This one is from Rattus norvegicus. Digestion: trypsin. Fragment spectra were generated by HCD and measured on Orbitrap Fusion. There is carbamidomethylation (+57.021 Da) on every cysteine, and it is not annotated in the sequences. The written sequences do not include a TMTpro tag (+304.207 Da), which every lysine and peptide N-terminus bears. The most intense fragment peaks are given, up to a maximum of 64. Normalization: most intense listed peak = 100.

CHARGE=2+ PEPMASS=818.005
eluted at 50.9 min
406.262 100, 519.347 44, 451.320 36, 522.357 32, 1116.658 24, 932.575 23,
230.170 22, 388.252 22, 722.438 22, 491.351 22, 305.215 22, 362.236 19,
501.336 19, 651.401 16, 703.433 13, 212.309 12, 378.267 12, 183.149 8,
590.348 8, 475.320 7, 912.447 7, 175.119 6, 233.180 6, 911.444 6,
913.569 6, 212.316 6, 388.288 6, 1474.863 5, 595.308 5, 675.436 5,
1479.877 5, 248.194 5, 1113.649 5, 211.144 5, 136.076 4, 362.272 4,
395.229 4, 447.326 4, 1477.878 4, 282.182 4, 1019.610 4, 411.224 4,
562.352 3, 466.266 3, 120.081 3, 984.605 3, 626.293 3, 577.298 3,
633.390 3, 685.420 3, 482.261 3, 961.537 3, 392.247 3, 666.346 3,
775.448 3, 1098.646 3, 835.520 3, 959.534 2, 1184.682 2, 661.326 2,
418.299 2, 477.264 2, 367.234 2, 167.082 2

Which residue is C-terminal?
Lysine (K)

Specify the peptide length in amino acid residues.
A total of 10 residues.

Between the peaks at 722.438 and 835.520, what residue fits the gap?
The gap is 113.082, which matches leucine or isoleucine (L/I), residue mass 113.084.

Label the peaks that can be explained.
183.15 -> internal IP-CO, 211.14 -> internal IP, 282.18 -> internal PLA, 305.22 -> whole tag, 378.27 -> a1+, 395.23 -> internal IPSP, 406.26 -> b1+, 411.22 -> internal PLAE, 451.32 -> y1+, 466.27 -> internal PSPLA, 482.26 -> internal PLAEA, 491.35 -> a2+, 501.34 -> b2-H2O+, 519.35 -> b2+, 522.36 -> y2+, 595.31 -> internal PSPLAE, 633.39 -> y3-H2O+, 651.40 -> y3+, 675.44 -> a4+, 685.42 -> b4-H2O+, 703.43 -> b4+, 722.44 -> y4+, 835.52 -> y5+, 913.57 -> b6+, 932.58 -> y6+, 984.61 -> b7+, 1019.61 -> y7+, 1098.65 -> y8-H2O+, 1113.65 -> b8+, 1116.66 -> y8+, 1184.68 -> b9+

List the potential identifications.
TIPSPLAEAK
Est. probability: 99%

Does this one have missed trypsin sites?
Zero.

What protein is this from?
DENN domain containing 1A (Dennd1a, A0ABK0LPF5), residues 522 to 531.

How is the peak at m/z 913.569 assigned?
The ion b6+ accounts for m/z 913.569: the first 6 residues (TIPSPL), charge 1+.

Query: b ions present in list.
b1, b2, b4, b6, b7, b8 and b9.